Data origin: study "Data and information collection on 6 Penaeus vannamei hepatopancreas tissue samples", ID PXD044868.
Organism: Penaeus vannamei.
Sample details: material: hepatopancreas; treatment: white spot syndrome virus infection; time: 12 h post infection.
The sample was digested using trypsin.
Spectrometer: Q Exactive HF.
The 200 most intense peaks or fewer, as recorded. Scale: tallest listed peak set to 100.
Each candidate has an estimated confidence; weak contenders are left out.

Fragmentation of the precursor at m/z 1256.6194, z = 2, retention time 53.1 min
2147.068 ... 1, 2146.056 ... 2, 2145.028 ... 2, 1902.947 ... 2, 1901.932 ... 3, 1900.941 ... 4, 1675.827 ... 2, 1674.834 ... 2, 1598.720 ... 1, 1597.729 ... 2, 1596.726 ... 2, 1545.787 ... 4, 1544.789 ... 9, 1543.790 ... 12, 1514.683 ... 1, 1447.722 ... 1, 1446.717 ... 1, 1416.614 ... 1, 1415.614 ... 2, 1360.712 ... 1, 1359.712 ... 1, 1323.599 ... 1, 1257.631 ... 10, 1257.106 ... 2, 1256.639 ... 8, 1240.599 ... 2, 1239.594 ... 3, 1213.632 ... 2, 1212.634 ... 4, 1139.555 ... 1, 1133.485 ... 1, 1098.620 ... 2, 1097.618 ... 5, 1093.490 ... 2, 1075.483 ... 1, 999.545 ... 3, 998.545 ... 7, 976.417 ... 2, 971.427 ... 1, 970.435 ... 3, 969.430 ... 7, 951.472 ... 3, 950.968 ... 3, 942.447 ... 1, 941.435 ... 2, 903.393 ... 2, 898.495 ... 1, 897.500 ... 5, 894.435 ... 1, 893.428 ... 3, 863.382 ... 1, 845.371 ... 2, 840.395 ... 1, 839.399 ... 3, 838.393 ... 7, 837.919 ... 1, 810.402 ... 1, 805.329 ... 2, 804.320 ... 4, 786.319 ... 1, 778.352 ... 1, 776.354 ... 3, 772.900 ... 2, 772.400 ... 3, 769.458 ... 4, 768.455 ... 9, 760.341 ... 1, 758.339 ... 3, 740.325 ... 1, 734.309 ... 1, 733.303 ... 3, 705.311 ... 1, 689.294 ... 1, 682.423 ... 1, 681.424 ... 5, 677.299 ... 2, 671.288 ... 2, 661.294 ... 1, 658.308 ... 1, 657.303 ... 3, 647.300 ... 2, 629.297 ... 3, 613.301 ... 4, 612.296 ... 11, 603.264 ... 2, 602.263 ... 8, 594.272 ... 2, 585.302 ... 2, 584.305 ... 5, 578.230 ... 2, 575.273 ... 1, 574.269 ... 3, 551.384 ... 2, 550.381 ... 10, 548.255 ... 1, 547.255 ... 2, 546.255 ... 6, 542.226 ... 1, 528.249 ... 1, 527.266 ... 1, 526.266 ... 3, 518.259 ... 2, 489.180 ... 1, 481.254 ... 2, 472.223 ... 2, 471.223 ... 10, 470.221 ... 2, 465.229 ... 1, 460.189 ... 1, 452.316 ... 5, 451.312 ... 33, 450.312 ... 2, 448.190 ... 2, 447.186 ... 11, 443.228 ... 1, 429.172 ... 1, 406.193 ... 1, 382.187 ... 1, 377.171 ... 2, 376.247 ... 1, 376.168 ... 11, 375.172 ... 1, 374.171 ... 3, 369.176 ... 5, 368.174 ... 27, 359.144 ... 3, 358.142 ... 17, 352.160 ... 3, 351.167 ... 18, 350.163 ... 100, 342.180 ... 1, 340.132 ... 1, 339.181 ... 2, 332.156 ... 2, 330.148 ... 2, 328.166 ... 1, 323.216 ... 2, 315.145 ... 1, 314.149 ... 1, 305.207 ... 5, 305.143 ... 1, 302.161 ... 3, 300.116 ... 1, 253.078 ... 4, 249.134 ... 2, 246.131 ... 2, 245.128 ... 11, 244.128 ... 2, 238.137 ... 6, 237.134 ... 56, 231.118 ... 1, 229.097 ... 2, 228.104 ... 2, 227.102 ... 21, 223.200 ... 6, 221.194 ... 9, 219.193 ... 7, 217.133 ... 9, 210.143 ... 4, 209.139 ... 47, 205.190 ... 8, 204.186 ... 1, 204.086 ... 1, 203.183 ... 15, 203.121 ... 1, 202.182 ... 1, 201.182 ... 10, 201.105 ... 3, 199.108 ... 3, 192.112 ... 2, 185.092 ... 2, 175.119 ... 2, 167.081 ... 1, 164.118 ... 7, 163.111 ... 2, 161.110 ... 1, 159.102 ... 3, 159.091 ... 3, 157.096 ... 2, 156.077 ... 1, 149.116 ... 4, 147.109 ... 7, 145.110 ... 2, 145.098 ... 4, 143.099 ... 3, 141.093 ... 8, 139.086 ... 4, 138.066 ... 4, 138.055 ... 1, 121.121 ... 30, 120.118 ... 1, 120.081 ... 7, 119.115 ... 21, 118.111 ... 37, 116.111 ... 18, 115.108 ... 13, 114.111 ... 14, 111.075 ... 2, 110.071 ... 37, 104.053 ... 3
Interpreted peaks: 451.312 [y1 +K(+304.21)]; 550.381 [y2 +V]; 681.424 [y3 +M]; 768.455 [y4 +S]; 897.500 [y5 +E]; 998.545 [y6 +T]; 1097.618 [y7 +V]; 1212.634 [y8 +D]; 1359.712 [y9 +F]; 1543.790 [y11 +PS]; 772.400 [y11++]; 1674.834 [y12 +M]; 837.919 [y12++]; 1900.941 [y14 +PE]; 950.968 [y14++]; 2145.028 [y16 +PF]; 237.134 [b2 +HV]; 368.174 [b3 +M]; 465.229 [b4 +P]; 612.296 [b5 +F]; 838.393 [b7 +PE]; 969.430 [b8 +M]; 1415.614 [b12]; 1514.683 [b13 +V]; 893.428 [y13-H2O++]; 350.163 [b3-H2O]; 209.139 [a2]; 941.435 [a8]; 157.096 [PS-CO internal]; 167.081 [PS-H2O internal]; 185.092 [PS internal]; 199.108 [PE-CO internal]; 217.133 [PF-CO internal]; 227.102 [PE internal]; 245.128 [PF internal]; 328.166 [VMP internal]; 340.132 [PEM-H2O internal]; 342.180 [PFP internal]; 358.142 [PEM internal]; 374.171 [FPE internal]; 376.168 [MPF internal]; 447.186 [PSFD internal]; 471.223 [PFPE internal]; 542.226 [PEMPS internal]; 546.255 [PSFDV internal]; 602.263 [PFPEM internal]; 647.300 [PSFDVT internal]; 689.294 [PEMPSF internal]; 104.053 [immonium M]; 110.071 [immonium H]; 114.111 [reporter]; 115.108 [reporter]; 116.111 [reporter]; 118.111 [reporter]; 119.115 [reporter]; 120.118 [reporter]; 121.121 [reporter]; 111.075 [immonium H iso1]; 210.143 [a2 iso1]; 228.104 [PE internal iso1]; 238.137 [b2 iso1]; 246.131 [PF internal iso1]; 351.167 [b3-H2O iso1]; 359.144 [PEM internal iso1]; 369.176 [b3 iso1]; 375.172 [FPE internal iso1]; 377.171 [MPF internal iso1]; 448.190 [PSFD internal iso1]; 452.316 [y1 iso1]; 472.223 [PFPE internal iso1]; 547.255 [PSFDV internal iso1]; 551.384 [y2 iso1]; 603.264 [PFPEM internal iso1]; 613.301 [b5 iso1]; 682.423 [y3 iso1]; 769.458 [y4 iso1]; 772.900 [y11++ iso1]; 839.399 [b7 iso1]; 840.395 [b7 iso2]; 898.495 [y5 iso1]; 951.472 [y14++ iso1]; 970.435 [b8 iso1]; 999.545 [y6 iso1]; 1098.620 [y7 iso1]; 1213.632 [y8 iso1]; 1360.712 [y9 iso1]; 1416.614 [b12 iso1]; 1544.789 [y11 iso1]; 1545.787 [y11 iso2]; 1675.827 [y12 iso1]; 1901.932 [y14 iso1]; 1902.947 [y14 iso2]
Putative peptide: HVMPFPEMPSFDVTESMVK(+304.21) (very strong, 99%)
PTMs: an iTRAQ 8-plex tag on K19
Elemental formula: C106[13C]7H174N25[15N]O32S3
Monoisotopic mass: 2511.2155 Da
Error: +3.5 ppm
Intensity explained: 73%
Backbone bonds with an ion: 15 of 18
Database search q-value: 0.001
Species: Penaeus vannamei
Neutral mass: 2511.224 Da